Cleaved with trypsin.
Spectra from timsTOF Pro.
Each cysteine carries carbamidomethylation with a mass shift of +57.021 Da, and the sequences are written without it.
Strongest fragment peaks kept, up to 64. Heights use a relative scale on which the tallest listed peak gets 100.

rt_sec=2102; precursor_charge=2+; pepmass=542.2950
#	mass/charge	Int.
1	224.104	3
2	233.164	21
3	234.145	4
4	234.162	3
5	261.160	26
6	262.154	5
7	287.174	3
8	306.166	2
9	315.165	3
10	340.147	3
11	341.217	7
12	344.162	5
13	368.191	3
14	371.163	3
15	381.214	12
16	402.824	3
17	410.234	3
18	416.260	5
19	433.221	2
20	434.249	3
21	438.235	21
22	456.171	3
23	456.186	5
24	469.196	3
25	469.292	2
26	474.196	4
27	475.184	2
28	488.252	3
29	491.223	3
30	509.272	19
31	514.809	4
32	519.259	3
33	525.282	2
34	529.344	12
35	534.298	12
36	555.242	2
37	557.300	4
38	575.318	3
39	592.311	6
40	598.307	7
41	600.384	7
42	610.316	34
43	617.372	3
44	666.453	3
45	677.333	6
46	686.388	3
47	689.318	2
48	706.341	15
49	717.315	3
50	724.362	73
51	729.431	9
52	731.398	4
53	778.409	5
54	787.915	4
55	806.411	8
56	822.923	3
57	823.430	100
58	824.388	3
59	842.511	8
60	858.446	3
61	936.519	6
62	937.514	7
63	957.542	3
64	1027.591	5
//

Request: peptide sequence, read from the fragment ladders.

The neutral mass is 1082.575 Da for the 2+ precursor at m/z 542.2950.

The y series goes from the C-terminus, and its starting value is water plus a proton (19.018):
y2 234.145: +215.127 = a gap, perhaps K + S
y3 381.214: +147.069 = F
y4 438.235: +57.021 = G
y5 509.272: +71.037 = A
y6 610.316: +101.044 = T
y7 724.362: +114.046 = N
y8 823.430: +99.068 = V
y9 936.519: +113.089 = L/I
Going from the last y ion to the whole peptide (MH+): 147.06 = F

Reading from the N-terminal end, the b series starts at a proton (1.007):
b2 261.160: +260.153 = a gap, perhaps F + L/I
b ion 575.318: +314.158 = a gap, perhaps K + W

So far the sequence reads FLVNTAGF<gap 215.127>, with masses in place of the unread parts. Each L may be isoleucine.

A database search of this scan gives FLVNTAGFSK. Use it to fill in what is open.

The gap of 215.127 is SK, calculated 215.127.
Its calculated mass is 1082.576 Da, and the precursor gives 1082.575.

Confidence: 99%
Explained peaks: 233.164 = a2, 234.145 = y2, 261.160 = b2, 315.165 = internal-VNT, 381.214 = y3, 438.235 = y4, 509.272 = y5, 575.318 = b5, 592.311 = y6-H2O, 610.316 = y6, 724.362 = y7, 806.411 = y8-NH3, 823.430 = y8, 936.519 = y9